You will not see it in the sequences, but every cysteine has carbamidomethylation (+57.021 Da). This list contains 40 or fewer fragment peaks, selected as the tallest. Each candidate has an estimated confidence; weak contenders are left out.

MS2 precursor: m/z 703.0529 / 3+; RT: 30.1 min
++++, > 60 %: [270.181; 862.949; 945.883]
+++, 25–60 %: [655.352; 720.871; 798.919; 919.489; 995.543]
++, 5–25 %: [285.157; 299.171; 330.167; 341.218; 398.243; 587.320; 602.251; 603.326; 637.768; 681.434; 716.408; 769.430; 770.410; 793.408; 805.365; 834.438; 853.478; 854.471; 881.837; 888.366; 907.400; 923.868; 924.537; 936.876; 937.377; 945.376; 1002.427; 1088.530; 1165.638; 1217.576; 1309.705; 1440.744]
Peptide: VAVLGAGVMGSGIAAHLANSGVR (very strong)
Calculated mass: 2106.1368 Da
Bond coverage: 12 of 22
Protein's organism: Myxococcus xanthus
Measured neutral mass: 2106.137 Da
Peaks accounted for: [(270.181, "b3+"), (285.157, "internal GAGV"), (299.171, "internal LAN"), (341.218, "internal AVLG"), (603.326, "y6+"), (655.352, "y14++"), (716.408, "y7+"), (720.871, "y15++"), (770.410, "y16++"), (798.919, "y17++"), (834.438, "y18++"), (853.478, "y8+"), (862.949, "y19++"), (919.489, "y20++"), (995.543, "y10+"), (1165.638, "y12+"), (1309.705, "y14+"), (1440.744, "y15+")]

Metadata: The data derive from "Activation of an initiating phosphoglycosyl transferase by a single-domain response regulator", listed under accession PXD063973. The biological material was derived from Myxococcus xanthus DK 1622. Protease used: trypsin. How were the spectra acquired? On Orbitrap Exploris 480, using HCD.